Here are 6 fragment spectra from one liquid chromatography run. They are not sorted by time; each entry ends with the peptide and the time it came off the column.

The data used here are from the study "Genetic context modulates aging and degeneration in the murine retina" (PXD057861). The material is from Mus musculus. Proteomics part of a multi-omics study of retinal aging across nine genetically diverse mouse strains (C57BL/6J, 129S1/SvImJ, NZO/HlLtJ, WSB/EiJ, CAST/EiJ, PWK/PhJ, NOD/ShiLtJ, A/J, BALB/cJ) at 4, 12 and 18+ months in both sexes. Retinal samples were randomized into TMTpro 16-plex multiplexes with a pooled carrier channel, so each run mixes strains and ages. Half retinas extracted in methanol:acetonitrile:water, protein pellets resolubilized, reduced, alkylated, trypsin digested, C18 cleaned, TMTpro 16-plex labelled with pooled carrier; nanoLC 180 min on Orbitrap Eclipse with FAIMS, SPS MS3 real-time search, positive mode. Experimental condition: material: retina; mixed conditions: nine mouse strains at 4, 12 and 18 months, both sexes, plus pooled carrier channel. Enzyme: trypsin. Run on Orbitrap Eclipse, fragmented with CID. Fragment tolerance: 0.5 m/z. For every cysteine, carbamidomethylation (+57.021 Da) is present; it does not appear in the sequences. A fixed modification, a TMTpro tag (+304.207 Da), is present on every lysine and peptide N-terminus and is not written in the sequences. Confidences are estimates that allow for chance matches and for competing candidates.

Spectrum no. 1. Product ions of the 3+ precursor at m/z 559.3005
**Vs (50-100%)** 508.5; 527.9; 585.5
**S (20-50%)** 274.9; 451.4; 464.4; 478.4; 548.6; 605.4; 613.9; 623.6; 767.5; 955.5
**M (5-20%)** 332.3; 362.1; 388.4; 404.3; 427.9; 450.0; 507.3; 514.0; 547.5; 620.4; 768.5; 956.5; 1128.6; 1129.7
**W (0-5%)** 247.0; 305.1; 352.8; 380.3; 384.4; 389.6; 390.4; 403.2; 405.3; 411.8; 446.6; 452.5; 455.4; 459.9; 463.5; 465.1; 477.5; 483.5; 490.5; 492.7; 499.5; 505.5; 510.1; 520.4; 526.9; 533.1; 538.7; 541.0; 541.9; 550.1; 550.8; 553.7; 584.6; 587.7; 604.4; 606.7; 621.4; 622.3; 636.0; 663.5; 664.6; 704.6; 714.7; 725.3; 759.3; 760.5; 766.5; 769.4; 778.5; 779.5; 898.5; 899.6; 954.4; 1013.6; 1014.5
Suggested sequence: VTDFMDDPK, probability 99%
Matched peaks: y1 (451.4); y2 (548.6); y2(2+) (274.9); y3 (663.5); y3(2+) (332.3); y4 (778.5); y5(2+) (455.4); b1 (404.3); b2 (505.5); b3 (620.4); b4 (767.5); b4(2+) (384.4); b5 (898.5); b5(2+) (450.0); b6 (1013.6); b6(2+) (507.3); b7 (1128.6); y4-18 (760.5); b8-18(2+) (604.4); b1 isotope (405.3); y1 isotope (452.5); b3 isotope (621.4); y3 isotope (664.6); b4 isotope (768.5); y4 isotope (779.5); b5 isotope (899.6); b6 isotope (1014.5)
Elution time: 86.9 minutes

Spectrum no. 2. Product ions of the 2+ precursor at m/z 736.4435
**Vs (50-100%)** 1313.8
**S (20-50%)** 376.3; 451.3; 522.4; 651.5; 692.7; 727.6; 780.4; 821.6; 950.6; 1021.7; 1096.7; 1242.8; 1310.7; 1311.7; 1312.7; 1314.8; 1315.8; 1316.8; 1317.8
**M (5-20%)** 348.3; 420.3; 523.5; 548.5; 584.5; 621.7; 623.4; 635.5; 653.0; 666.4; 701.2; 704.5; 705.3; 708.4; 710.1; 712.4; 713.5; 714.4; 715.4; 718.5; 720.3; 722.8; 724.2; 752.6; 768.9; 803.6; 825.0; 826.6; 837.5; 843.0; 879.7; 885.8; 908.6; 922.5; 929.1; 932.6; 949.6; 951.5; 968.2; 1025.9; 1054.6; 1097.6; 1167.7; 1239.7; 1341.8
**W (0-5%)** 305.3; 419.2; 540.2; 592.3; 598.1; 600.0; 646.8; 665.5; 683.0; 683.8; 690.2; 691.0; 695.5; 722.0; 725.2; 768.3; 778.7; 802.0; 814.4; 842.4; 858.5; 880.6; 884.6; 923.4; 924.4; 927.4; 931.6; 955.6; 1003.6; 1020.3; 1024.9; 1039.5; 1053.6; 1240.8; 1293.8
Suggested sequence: AFQEGIAK, probability 99%
Matched peaks: y1 (451.3); y2 (522.4); y3 (635.5); y4 (692.7); y5 (821.6); y6 (949.6); y7 (1096.7); b1 (376.3); b3 (651.5); b4 (780.4); b5 (837.5); b6 (950.6); b7 (1021.7); y5-18 (803.6); y6-18 (931.6); b7-18 (1003.6); a1 (348.3); a3 (623.4); p-18(2+) (727.6); b6 isotope (951.5); y7 isotope (1097.6)
Elution time: 66.7 minutes

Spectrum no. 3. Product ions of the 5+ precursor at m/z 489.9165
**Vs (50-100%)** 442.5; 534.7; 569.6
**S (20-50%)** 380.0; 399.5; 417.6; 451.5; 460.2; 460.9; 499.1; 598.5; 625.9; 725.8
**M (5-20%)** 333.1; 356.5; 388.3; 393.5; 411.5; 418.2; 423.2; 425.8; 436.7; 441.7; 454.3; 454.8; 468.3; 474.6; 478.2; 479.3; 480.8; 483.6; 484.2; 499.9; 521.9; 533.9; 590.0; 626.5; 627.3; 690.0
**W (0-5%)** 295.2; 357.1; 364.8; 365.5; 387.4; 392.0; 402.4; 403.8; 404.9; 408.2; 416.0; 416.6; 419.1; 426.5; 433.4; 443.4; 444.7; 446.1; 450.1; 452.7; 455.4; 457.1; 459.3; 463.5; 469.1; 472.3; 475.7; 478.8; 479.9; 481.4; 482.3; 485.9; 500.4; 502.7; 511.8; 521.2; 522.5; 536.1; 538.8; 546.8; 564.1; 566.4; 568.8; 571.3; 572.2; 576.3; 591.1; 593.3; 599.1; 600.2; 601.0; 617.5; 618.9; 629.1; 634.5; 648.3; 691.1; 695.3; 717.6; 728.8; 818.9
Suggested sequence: LKGDDLQAIKK, probability 99%
Matched peaks: y1 (451.5); y2(2+) (442.5); y3(2+) (499.1); y4(2+) (534.7); y5(2+) (598.5); y5(3+) (399.5); b1 (418.2); b5(2+) (569.6); b6(2+) (625.9); b7(2+) (690.0); b8(2+) (725.8); b1 isotope (419.1); y1 isotope (452.7)
Elution time: 68.1 minutes

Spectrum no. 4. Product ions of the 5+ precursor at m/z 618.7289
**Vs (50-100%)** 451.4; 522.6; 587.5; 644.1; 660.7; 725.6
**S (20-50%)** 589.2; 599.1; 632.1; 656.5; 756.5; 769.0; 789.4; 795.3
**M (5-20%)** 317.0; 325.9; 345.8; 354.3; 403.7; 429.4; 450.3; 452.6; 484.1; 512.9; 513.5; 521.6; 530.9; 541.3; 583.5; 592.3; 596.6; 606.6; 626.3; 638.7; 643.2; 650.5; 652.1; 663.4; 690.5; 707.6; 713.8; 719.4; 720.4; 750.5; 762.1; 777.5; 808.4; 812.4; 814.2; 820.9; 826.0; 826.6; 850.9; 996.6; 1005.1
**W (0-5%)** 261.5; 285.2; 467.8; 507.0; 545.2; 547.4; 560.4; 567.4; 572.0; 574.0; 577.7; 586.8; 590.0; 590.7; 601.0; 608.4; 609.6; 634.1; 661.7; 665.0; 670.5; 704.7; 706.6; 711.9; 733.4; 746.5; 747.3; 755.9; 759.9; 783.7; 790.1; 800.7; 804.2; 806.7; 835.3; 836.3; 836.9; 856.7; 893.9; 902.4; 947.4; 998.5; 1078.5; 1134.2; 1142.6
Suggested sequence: TSRPENAIIYSNNEDFQVGQAK, probability 99%
Matched peaks: y1 (451.4); y2 (522.6); y3 (650.5); y4 (707.6); y5 (806.7); y8(2+) (599.1); y9(2+) (663.4); y10(2+) (720.4); y11(2+) (777.5); b4 (746.5); b7(2+) (530.9); b8(2+) (587.5); b9(2+) (644.1); b10(2+) (725.6); b12(2+) (826.0); b15(2+) (1005.1); y1 isotope (452.6)
Elution time: 72.0 minutes

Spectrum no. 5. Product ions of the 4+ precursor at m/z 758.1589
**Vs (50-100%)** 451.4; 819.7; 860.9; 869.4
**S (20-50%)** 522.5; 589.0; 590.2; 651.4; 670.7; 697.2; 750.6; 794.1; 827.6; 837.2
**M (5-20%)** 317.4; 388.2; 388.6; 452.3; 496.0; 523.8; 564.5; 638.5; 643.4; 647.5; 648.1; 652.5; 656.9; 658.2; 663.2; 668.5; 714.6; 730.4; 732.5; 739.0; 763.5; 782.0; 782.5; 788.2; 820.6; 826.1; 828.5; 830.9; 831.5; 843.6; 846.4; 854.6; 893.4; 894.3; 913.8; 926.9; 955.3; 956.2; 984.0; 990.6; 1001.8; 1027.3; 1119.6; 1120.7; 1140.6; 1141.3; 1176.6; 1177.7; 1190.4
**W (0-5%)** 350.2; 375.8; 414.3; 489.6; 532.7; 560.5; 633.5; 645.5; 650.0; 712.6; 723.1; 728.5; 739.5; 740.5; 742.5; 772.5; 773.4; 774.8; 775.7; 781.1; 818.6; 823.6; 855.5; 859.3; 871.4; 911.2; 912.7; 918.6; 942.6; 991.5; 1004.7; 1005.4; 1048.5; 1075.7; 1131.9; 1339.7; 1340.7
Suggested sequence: VYFIYEGYQGLVDGGSNIVEAK, probability 99%
Matched peaks: y1 (451.4); y2 (522.5); y3 (651.4); y4 (750.6); y4(2+) (375.8); y9(2+) (590.2); y10(2+) (647.5); y11(2+) (697.2); y13(2+) (782.0); y14(2+) (846.4); b3 (714.6); b4 (827.6); b5 (990.6); b6 (1119.6); b7 (1176.6); b8 (1339.7); b8(2+) (670.7); b11(2+) (819.7); b12(2+) (869.4); b14(2+) (955.3); b16(2+) (1027.3); b18(2+) (1140.6); b19(2+) (1190.4); y3-18 (633.5); y4-18 (732.5); y1 isotope (452.3); y3 isotope (652.5); b4 isotope (828.5); b5 isotope (991.5); b6 isotope (1120.7); b7 isotope (1177.7)
Elution time: 133.1 minutes

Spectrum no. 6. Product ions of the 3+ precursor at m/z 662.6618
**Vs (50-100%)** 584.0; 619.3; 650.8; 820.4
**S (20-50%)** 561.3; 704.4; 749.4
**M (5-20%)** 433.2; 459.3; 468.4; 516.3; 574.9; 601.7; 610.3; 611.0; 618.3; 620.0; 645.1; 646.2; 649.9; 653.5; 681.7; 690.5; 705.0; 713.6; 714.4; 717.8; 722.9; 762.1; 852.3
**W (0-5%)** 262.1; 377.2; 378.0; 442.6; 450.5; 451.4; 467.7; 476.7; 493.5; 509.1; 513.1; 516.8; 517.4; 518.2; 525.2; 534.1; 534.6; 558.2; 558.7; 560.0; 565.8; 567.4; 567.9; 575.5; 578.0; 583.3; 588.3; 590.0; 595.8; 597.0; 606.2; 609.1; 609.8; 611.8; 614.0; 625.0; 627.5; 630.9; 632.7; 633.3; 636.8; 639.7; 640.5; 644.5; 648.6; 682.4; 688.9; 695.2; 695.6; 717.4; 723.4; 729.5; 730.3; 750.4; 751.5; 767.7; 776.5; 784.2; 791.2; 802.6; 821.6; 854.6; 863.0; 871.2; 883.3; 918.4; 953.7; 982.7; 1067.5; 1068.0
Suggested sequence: QSSGSTTNVASTPSDSR, probability 99%
Matched peaks: y2 (262.1); y3 (377.2); y5 (561.3); y7 (749.4); y8 (820.4); b8 (1067.5); b9(2+) (584.0); b10(2+) (619.3); y6-17 (645.1); b9-18(2+) (574.9); b10-18(2+) (610.3); b12-18(2+) (704.4); y6-17 isotope (646.2); y7 isotope (750.4); y8 isotope (821.6)
Elution time: 30.5 minutes